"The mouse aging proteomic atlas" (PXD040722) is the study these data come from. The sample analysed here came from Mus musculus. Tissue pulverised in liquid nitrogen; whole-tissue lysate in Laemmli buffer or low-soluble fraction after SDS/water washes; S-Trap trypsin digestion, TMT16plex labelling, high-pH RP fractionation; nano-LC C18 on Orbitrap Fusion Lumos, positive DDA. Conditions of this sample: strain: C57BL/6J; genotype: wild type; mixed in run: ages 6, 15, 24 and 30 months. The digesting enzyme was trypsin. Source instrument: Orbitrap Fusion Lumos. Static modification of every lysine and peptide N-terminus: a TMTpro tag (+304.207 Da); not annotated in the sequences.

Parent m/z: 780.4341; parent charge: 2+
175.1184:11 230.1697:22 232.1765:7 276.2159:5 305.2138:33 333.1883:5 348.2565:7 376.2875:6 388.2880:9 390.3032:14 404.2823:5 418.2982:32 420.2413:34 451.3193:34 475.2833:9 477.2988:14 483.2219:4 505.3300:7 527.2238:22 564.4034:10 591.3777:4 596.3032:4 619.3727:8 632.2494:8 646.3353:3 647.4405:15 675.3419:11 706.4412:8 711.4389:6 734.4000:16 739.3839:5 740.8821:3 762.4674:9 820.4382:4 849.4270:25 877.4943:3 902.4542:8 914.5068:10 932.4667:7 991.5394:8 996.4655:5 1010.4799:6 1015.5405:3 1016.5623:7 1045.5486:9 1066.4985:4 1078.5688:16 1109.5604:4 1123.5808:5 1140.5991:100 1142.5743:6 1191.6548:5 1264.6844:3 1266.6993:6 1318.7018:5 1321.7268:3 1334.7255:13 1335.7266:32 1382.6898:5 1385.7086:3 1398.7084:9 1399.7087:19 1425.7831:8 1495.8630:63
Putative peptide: LSNDDM(+15.99)LK, confident
Modified residues: oxidation on M6; Elemental formula: C54[13C]14H116N12[15N]4O22S; Monoisotopic mass: 1558.8522 Da; Share of listed intensity explained: 33%; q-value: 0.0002; From protein: Dedicator of cytokinesis protein 9 (Dock9, Q8BIK4); Protein positions: 566-573; Organism: Mus musculus; Observed mass: 1558.854 Da
Identified fragments:
- 451.32: y1+
- 564.40: y2+
- 711.44: y3+
- 1142.57: y7+
- 418.30: b1+
- 505.33: b2+
- 619.37: b3+
- 734.40: b4+
- 849.43: b5+
- 996.47: b6+
- 647.44: y3-CH4SO+
- 762.47: y4-CH4SO+
- 877.49: y5-CH4SO+
- 991.54: y6-CH4SO+
- 1078.57: y7-CH4SO+
- 932.47: b6-CH4SO+
- 1045.55: b7-CH4SO+
- 390.30: a1+
- 591.38: a3+
- 305.21: tag ion